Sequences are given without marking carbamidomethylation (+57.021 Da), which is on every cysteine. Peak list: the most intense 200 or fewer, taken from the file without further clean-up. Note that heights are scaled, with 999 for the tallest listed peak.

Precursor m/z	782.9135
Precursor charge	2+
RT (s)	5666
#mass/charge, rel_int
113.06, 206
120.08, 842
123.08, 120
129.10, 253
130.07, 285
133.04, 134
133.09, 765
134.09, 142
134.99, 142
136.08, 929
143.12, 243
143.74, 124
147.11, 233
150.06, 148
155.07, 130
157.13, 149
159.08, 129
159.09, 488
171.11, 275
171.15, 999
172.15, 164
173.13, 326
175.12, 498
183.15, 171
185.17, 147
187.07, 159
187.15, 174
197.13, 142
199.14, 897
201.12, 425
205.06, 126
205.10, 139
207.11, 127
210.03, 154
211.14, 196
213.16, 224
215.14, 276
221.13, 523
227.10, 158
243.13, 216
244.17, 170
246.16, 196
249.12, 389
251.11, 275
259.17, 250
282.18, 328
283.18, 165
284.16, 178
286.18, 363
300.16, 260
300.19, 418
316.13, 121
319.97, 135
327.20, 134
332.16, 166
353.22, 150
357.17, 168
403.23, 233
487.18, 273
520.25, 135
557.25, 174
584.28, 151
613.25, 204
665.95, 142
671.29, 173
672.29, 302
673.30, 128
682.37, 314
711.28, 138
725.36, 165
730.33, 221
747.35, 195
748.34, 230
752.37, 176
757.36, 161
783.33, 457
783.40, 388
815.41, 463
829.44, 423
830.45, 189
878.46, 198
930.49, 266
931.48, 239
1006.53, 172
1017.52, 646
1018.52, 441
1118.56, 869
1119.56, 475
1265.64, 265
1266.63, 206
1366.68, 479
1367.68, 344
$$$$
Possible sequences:
  VVTFTSTFAAFFAR: 0.99
Molecular formula: C76H109N17O19
Calculated monoisotopic mass: 1563.8086 Da
Precursor mass error: +2.5 ppm
Matched intensity: 35%
Bond coverage: 9 of 13
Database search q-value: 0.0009
Protein match: Small ribosomal subunit protein uS12 (WBGene00098434, A0A2A6CB07)
Protein positions: 1869-1882
Protein's organism: Pristionchus pacificus
Neutral mass: 1563.812 Da
Fragment annotation: 120.08 immonium F | 171.15 a2 | 172.15 a2 isotope | 175.12 y1 | 199.14 b2 | 246.16 y2 | 282.18 b3-H2O | 300.19 b3 | 682.37 y6 | 829.44 y7 | 830.45 y7 isotope | 930.49 y8 | 1017.52 y9 | 1018.52 y9 isotope | 1118.56 y10 | 1119.56 y10 isotope | 1265.64 y11 | 1366.68 y12 | 1367.68 y12 isotope

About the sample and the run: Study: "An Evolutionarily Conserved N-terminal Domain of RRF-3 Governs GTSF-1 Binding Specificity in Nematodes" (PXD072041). Species in the dataset: Caenorhabditis briggsae and Pristionchus pacificus. Gravid adult lysate immunoprecipitation; short SDS-PAGE run, in-gel trypsin digestion, StageTip desalting; nano-LC C18 94 min gradient on Q Exactive Plus, top 10 data-dependent acquisition, label-free quantification with MaxQuant. The sample: material: whole animals (gravid adults); genotype: wild type; treatment: IgG control (rabbit IgG); time: adult; extract: immunoprecipitation. Protease used: trypsin. The fragmentation method was HCD, and the measurements were made on Q Exactive Plus.